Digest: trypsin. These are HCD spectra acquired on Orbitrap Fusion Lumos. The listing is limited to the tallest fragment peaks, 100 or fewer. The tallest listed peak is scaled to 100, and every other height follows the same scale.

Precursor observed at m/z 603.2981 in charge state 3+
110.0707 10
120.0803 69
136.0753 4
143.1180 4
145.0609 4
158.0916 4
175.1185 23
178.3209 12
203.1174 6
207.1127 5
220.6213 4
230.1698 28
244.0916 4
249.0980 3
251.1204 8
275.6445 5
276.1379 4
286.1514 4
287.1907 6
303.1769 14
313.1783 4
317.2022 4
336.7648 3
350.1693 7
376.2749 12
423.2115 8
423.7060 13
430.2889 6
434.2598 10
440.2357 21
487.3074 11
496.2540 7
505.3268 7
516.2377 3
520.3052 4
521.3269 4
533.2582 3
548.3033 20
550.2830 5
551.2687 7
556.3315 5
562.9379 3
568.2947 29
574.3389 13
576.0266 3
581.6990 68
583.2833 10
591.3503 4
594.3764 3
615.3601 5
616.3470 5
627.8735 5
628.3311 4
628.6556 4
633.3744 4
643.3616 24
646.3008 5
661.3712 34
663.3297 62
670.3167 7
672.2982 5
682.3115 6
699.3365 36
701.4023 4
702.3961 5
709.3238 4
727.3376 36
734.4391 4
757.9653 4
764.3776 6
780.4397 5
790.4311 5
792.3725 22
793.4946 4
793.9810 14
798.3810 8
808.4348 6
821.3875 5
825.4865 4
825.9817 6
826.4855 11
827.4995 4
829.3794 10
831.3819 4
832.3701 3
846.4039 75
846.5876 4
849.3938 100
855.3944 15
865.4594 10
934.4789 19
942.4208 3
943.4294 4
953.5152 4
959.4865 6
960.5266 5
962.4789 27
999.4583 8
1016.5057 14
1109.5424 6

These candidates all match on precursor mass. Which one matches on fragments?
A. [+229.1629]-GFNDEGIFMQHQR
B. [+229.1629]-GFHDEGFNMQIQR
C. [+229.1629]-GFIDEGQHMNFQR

Choose A, [+229.1629]-GFNDEGIFMQHQR.

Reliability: secure, 99%
Annotated peaks: Imm-H = 110.07, Imm-F = 120.08, y1-NH3 = 158.09, y1 = 175.12, y3++ = 220.62, tag ion = 230.17, y4-NH3++ = 276.14, y2-NH3 = 286.15, b1 = 287.19, y2 = 303.18, y5++ = 350.17, y3-NH3 = 423.21, y6++ = 423.71, b2 = 434.26, y3 = 440.24, a3 = 520.31, b3 = 548.30, y4-H2O = 550.28, y4-NH3 = 551.27, y4 = 568.29, b4-NH3 = 646.30, b4 = 663.33, y5-NH3 = 682.31, y5 = 699.34, a5 = 764.38, b5 = 792.37, y6-NH3 = 829.38, b6-H2O = 831.38, b6-NH3 = 832.37, y6 = 846.40, b6 = 849.39, a7 = 934.48, y7 = 959.49, b7 = 962.48, y8 = 1016.51, b8 = 1109.54